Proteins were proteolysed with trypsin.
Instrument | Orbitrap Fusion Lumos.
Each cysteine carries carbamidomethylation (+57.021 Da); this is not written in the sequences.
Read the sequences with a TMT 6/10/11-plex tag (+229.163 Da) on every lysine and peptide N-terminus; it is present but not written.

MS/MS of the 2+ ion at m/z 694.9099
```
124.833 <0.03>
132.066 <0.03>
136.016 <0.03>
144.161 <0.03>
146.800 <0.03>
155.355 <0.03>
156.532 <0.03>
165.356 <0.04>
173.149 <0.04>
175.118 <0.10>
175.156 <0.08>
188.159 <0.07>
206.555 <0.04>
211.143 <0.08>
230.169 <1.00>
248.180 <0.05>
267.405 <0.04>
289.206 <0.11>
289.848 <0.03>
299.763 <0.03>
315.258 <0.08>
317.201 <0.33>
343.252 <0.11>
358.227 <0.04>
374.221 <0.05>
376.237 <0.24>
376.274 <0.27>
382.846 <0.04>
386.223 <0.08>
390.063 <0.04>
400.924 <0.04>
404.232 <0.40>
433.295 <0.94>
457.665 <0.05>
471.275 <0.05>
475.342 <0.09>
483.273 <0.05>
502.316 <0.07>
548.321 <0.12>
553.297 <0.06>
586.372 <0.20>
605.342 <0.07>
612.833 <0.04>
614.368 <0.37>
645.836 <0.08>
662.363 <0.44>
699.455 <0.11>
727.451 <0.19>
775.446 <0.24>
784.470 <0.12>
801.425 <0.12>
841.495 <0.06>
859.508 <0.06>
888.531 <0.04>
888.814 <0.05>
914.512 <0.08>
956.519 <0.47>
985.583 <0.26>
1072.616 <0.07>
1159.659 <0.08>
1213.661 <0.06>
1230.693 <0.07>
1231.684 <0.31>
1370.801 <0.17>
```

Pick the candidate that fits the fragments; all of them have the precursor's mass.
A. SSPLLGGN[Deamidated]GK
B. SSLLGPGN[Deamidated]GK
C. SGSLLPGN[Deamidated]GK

Answer: A
Totals of matched b and y ions: 16 for A, 11 for B and 10 for C.

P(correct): 0.99
Assignments: 376.274 = y1, 433.295 = y2, 548.321 = y3, 605.342 = y4, 662.363 = y5, 775.446 = y6, 888.531 = y7, 985.583 = y8, 1072.616 = y9, 317.201 = b1, 404.232 = b2, 614.368 = b4, 727.451 = b5, 784.470 = b6, 841.495 = b7, 956.519 = b8, 386.223 = b2-H2O, 483.273 = b3-H2O, 289.206 = a1, 376.237 = a2, 586.372 = a4, 699.455 = a5, 211.143 = int. PL, 553.297 = int. PLLGGN[Deamidated], 230.169 = tag ion